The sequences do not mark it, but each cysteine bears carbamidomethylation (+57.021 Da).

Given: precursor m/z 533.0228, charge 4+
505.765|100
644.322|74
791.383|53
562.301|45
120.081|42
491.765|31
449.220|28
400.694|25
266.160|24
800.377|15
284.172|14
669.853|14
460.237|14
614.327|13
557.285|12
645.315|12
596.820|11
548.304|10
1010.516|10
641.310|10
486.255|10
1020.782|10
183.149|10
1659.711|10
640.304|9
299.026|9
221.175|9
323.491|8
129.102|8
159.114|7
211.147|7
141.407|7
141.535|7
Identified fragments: 284.172 -> y2 | 486.255 -> y4 | 644.322 -> y6 | 791.383 -> y7 | 266.160 -> b2 | 460.237 -> b4 | 557.285 -> b5 | 800.377 -> b7 | 400.694 -> b7++ | 449.220 -> b8++ | 1010.516 -> b9 | 505.765 -> b9++ | 562.301 -> b10++ | 669.853 -> b12++ | 129.102 -> y1-H2O | 596.820 -> b11-H2O++ | 120.081 -> imm. F
Best hit: HKGHPQDPLLSQFSAMAHK
Chance of being right: 99%
Chemical formula: C94H145N29O26S
Calculated mass: 2128.0636 Da
Error: -0.7 ppm
Share of listed intensity explained: 75%
Bonds covered: 11 of 18
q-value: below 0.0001
Protein: Gem-associated protein 4 (GEMIN4, P57678)
Residues: 170-188
Protein's organism: Homo sapiens
Neutral mass: 2128.062 Da
Order not shown by the fragments: H1-K2, G3-H4, Q6-D7, S11-Q12, S14-A15, M16-A17, H18-K19

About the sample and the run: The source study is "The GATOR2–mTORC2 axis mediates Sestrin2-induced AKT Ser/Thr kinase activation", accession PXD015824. Taxon: Homo sapiens. The sample: strain: HepG2; material: cell lysate; extract: anti-Flag pull-down; time: 24 h after adenovirus. The enzyme used for digestion was trypsin. The mass spectrometer used was Orbitrap Fusion, with HCD as the fragmentation method.